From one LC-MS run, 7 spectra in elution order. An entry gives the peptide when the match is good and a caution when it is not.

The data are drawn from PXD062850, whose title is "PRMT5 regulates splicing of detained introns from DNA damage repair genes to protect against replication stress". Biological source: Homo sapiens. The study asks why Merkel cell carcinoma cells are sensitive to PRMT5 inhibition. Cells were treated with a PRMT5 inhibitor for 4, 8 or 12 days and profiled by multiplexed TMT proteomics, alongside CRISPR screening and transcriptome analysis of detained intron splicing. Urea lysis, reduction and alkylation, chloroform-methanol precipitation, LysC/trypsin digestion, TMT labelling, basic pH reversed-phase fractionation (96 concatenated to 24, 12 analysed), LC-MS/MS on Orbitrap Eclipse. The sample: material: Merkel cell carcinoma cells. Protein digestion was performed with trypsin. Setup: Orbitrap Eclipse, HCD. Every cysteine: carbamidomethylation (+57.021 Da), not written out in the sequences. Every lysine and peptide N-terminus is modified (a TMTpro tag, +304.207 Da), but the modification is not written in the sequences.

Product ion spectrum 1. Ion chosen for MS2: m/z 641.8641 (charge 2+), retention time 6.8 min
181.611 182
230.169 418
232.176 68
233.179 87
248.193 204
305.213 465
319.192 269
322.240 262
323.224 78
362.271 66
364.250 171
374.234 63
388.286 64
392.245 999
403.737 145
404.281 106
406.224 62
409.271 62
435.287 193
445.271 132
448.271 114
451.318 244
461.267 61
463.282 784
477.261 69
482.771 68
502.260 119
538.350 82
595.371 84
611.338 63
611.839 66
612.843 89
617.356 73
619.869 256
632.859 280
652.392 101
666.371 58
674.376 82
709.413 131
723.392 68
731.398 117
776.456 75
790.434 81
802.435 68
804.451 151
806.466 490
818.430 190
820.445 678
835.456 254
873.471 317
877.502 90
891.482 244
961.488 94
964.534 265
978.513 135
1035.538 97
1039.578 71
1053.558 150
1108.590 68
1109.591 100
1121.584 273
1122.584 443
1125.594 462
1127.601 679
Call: GDPGNSK
Match probability: 0.60
Not ruled out: GPDGNSK 0.15
The order of two neighbouring residues is in doubt.
Ions assigned, assuming the first: {"806.466": "y5", "305.213": "whole tag", "632.859": "parent-18^2+", "451.318": "y1", "403.737": "y5^2+", "709.413": "y4", "652.392": "y3", "538.350": "y2", "477.261": "b2"}

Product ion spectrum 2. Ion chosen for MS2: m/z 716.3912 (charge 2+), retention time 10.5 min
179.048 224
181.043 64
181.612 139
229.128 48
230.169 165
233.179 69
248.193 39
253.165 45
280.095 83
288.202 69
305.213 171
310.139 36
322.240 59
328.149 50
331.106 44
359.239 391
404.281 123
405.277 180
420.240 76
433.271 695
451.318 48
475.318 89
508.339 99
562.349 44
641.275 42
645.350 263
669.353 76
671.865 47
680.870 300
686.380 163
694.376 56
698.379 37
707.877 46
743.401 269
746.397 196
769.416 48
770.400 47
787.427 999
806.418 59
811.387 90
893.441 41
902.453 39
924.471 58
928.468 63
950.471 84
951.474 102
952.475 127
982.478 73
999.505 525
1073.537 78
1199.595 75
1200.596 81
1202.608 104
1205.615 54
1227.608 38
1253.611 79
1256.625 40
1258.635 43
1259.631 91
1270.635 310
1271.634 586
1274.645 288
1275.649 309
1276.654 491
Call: QPDTPTELRA
Match probability: 0.99
Bonds covered: 6 of 9; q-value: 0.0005
Ions assigned: {"787.427": "y7", "433.271": "b1", "999.505": "y9", "359.239": "y3", "645.350": "b3", "746.397": "b4", "405.277": "a1", "305.213": "whole tag", "686.380": "y6", "1073.537": "b7", "669.353": "y6-17", "982.478": "y9-17", "328.149": "PTE internal", "229.128": "y2-17", "769.416": "y7-18", "671.865": "b9^2+", "770.400": "y7-17", "707.877": "parent-17^2+", "641.275": "PDTPTE internal", "902.453": "y8", "310.139": "PTE-18 internal"}

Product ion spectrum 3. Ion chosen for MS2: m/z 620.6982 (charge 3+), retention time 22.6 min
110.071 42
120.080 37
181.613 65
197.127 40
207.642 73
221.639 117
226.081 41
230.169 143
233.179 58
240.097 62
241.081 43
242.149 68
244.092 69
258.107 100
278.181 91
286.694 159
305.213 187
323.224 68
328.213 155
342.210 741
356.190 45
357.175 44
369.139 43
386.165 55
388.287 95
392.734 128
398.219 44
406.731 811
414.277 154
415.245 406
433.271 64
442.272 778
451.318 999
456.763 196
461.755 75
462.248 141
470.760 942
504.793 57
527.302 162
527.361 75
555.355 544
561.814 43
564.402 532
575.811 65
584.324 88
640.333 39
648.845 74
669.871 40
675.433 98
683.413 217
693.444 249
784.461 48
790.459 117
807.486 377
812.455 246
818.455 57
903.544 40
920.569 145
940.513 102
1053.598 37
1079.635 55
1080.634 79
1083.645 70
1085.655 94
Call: HLQEQLNELK
Match probability: 0.99
Bonds covered: 9 of 9; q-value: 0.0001
Ions assigned: {"451.318": "y1", "470.760": "b5^2+", "406.731": "b4^2+", "442.272": "b1", "342.210": "b3^2+", "555.355": "b2", "564.402": "y2", "807.486": "y4", "693.444": "y3", "812.455": "b4", "683.413": "b3", "305.213": "whole tag", "527.302": "b6^2+", "414.277": "a1", "920.569": "y5", "462.248": "b5-17^2+", "221.639": "b1^2+", "790.459": "y4-17", "940.513": "b5", "258.107": "QE internal", "675.433": "y3-18", "278.181": "b2^2+", "584.324": "b7^2+", "527.361": "a2", "461.755": "b5-18^2+", "648.845": "b8^2+", "244.092": "NE internal", "242.149": "LQ internal", "575.811": "b7-17^2+", "240.097": "QE-18 internal", "386.165": "QEQ internal", "784.461": "a4", "356.190": "QLN internal", "398.219": "b4-17^2+", "357.175": "LNE internal", "110.071": "immonium H", "226.081": "NE-18 internal", "903.544": "y5-17", "640.333": "b8-17^2+", "1053.598": "b6"}

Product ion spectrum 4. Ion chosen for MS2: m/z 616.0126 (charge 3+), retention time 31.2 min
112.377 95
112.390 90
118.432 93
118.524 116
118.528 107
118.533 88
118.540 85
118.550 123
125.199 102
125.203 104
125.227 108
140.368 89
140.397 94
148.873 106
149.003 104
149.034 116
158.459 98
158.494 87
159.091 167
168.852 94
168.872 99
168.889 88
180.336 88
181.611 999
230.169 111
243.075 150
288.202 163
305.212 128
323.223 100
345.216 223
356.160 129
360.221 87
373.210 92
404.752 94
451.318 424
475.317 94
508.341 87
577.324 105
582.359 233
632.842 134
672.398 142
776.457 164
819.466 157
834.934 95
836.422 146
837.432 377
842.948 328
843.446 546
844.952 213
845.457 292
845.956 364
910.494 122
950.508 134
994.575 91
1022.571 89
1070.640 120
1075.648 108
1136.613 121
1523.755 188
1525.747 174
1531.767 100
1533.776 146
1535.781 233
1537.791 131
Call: RVEFWNQMK
Match probability: 0.99
Bonds covered: 5 of 8; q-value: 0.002
Ions assigned: {"451.318": "y1", "582.359": "y2", "345.216": "b3^2+", "159.091": "immonium W", "819.466": "b4-17", "672.398": "b3-17", "632.842": "b7^2+", "305.212": "whole tag", "1136.613": "b6", "994.575": "a5", "1022.571": "b5"}

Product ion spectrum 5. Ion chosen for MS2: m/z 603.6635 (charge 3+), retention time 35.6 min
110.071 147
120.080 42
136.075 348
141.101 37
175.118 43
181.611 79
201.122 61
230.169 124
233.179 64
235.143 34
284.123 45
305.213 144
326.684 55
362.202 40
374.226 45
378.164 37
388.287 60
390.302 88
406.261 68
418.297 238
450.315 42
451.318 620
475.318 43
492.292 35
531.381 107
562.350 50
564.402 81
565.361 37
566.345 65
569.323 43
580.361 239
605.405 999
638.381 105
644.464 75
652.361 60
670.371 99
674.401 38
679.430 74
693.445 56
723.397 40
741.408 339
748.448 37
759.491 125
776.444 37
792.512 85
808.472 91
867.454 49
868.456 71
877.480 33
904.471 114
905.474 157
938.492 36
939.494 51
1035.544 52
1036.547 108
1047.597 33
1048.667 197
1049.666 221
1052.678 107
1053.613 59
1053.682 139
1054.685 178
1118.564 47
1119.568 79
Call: LYGHPATCLAVFR
Match probability: 0.55
Ions assigned: {"136.075": "immonium Y", "418.297": "b1", "110.071": "immonium H", "305.213": "whole tag", "638.381": "b3", "390.302": "a1", "175.118": "y1", "120.080": "immonium F", "492.292": "y4"}

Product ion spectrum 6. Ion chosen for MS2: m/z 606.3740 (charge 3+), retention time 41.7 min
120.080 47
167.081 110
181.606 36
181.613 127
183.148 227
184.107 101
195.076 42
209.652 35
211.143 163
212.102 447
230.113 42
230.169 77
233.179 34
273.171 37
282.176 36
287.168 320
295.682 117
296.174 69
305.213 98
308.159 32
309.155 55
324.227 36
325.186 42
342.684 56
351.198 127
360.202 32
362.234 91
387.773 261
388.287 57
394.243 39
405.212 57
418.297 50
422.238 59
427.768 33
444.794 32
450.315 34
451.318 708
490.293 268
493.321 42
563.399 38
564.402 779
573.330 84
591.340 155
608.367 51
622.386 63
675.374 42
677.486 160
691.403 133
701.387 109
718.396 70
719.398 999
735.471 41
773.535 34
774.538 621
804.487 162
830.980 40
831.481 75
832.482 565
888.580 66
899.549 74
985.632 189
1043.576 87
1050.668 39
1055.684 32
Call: GQTQIPNPLLK
Match probability: 0.99
Bonds covered: 10 of 10; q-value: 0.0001
Ions assigned: {"719.398": "b4", "564.402": "y2", "451.318": "y1", "774.538": "y4", "832.482": "b5", "212.102": "PN internal", "490.293": "b2", "387.773": "y4^2+", "183.148": "IP-28 internal", "985.632": "y6", "211.143": "IP internal", "804.487": "a5", "677.486": "y3", "591.340": "b3", "691.403": "a4", "701.387": "b4-18", "184.107": "PN-28 internal", "305.213": "whole tag", "362.234": "b1", "1043.576": "b7", "573.330": "b3-18", "888.580": "y5", "422.238": "IPNP internal", "309.155": "PNP internal", "493.321": "y6^2+", "325.186": "IPN internal", "230.113": "QT internal", "324.227": "PLL internal", "444.794": "y5^2+"}

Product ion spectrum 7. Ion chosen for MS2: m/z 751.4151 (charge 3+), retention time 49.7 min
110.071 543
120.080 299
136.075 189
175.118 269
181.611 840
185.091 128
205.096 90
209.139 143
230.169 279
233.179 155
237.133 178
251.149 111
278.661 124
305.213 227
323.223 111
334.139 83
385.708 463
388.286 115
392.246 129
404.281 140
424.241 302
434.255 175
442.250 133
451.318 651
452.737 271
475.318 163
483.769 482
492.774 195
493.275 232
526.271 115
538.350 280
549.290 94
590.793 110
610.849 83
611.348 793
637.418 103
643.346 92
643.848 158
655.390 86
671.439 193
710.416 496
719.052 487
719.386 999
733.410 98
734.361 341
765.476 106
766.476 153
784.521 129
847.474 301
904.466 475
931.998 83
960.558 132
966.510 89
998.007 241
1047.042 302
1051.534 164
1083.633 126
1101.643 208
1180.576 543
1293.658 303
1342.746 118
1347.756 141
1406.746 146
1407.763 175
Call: GGHVDLTMLGAMQVSK
Match probability: 0.99
Bonds covered: 9 of 15; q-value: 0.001
Ions assigned: {"451.318": "y1", "110.071": "immonium H", "483.769": "b7-18^2+", "385.708": "b5^2+", "538.350": "y2", "493.275": "b7^2+ iso1", "305.213": "whole tag", "492.774": "b7^2+", "442.250": "b6^2+", "278.661": "b3^2+", "765.476": "y4", "637.418": "y3", "733.410": "y11-17^2+", "549.290": "b8-18^2+", "643.346": "b10^2+"}
Further peaks fit a co-eluting peptide: EGENIGFEIIHVCK (3+), giving y2 611.348, y3 710.416, b4 734.361, y4 847.474, b6 904.466, y5 960.558, b7 1051.534, b8 1180.576, b9 1293.658, b10 1406.746